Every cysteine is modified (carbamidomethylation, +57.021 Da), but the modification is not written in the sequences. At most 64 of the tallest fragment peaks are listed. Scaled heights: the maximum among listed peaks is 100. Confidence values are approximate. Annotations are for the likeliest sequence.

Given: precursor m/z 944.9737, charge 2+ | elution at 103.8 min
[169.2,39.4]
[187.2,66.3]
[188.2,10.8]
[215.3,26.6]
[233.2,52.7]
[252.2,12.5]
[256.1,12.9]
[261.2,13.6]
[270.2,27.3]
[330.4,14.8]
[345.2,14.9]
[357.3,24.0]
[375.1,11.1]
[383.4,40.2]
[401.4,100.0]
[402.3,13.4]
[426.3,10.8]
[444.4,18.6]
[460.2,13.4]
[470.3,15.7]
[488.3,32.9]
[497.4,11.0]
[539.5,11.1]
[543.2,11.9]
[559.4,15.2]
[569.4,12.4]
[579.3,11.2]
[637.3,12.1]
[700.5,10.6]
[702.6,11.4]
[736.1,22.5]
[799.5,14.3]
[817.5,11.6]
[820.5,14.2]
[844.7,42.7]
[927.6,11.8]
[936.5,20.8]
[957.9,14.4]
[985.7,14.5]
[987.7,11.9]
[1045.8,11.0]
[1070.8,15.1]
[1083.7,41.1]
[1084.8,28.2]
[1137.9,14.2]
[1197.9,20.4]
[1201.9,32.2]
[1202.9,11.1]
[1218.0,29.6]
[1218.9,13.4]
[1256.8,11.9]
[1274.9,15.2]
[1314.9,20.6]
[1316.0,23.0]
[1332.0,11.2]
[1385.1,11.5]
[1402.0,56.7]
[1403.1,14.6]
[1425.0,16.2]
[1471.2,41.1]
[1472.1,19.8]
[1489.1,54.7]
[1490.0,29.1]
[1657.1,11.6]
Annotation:
261.2 y2
357.3 b4-H2O or y3-NH3
375.1 b4
470.3 b5-H2O
488.3 b5
702.6 y6
1083.7 y10
1084.8 y10 M+1
1197.9 y11
1402.0 y13
1403.1 y13 M+1
Putative IDs:
  GSDDIGFNPGNILNTLNK [good, 90%]
Chemical formula: C81H129N23O29
Precursor mass error: +0.1 ppm
From protein: Extracellular solute-binding protein, family 5 (DR_1955, Q9RT14)
Measured neutral mass: 1887.933 Da

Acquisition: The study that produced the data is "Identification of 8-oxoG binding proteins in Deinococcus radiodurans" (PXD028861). This one is from Deinococcus radiodurans R1 = ATCC 13939 = DSM 20539. The sample: strain: R1 (ATCC 13939); material: whole-cell lysate; genotype: wild type; treatment: 8-oxoG-modified RNA bait; medium: TGY; time: harvested at OD600 0.8; extract: RNA affinity pull-down eluate. The protein sample was treated with trypsin for digestion. Fragmented by HCD. Expect fragment mass errors of up to 0.5 m/z.